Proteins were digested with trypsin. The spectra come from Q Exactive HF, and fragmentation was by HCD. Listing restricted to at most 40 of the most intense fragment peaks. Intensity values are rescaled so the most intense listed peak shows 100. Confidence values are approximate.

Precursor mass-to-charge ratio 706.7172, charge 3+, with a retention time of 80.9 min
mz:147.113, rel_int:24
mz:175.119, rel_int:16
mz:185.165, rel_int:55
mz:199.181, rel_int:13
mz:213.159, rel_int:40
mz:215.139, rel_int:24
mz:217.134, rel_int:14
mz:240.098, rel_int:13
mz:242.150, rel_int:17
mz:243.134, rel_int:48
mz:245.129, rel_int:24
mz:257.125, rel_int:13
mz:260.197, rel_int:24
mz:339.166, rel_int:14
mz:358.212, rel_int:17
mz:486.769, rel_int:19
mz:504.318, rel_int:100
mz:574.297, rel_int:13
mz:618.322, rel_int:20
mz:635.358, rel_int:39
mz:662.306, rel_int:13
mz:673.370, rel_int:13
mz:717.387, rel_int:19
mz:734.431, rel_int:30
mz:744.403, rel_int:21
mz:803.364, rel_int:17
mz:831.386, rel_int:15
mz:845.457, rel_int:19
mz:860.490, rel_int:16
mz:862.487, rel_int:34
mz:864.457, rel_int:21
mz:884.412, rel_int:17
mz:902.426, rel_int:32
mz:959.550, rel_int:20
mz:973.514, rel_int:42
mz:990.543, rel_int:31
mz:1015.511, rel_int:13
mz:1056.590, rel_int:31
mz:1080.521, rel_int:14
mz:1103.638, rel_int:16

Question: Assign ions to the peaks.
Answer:
147.113 → y1 +K
260.197 → y2 +I
504.318 → y4 +PF
635.358 → y5 +M
734.431 → y6 +V
862.487 → y7 +Q
990.543 → y8 +Q
1103.638 → y9 +I
213.159 → b2 +LV
574.297 → b5 +MTE
831.386 → b8 +EGA
902.426 → b9 +A
1015.511 → b10 +L
618.322 → y5-NH3
845.457 → y7-NH3
973.514 → y8-NH3
884.412 → b9-H2O
185.165 → a2
217.134 → internal PF-CO
242.150 → internal IQ
245.129 → internal PF
257.125 → internal QQ
358.212 → internal PFI

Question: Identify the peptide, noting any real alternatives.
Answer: LVMTEEGAALIQQVMPFIK
Conf.: confident, 99%
Next best: none found